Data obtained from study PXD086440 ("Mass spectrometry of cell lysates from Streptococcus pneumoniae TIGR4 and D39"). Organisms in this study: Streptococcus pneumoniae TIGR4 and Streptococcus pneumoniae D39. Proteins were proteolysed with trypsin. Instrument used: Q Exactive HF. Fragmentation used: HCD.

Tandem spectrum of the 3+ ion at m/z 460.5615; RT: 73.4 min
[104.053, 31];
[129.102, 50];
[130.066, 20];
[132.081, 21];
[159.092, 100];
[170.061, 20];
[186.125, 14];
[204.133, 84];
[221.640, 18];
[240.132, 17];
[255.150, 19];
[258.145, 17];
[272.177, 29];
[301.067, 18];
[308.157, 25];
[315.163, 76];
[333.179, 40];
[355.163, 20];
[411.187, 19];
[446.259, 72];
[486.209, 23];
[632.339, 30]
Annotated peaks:
mz,ion
204.13,y_2
333.18,y_3
446.26,y_4
632.34,y_5
258.15,b_2
129.10,y_1-H2O
186.13,y_2-H2O
315.16,y_3-H2O
308.16,y_5-NH3 2+
240.13,b_2-H2O
355.16,b_3-H2O
104.05,Imm-M
159.09,Imm-W
Likeliest peptide: EKDMMLWLEGK 0.99
PTMs: none
Precursor mass error: +0.1 ppm
Explained intensity: 76%
Bond coverage: 5 of 10
Observed mass: 1378.663 Da
Residues the ladder does not order: E1-K2, D3-L6, G10-K11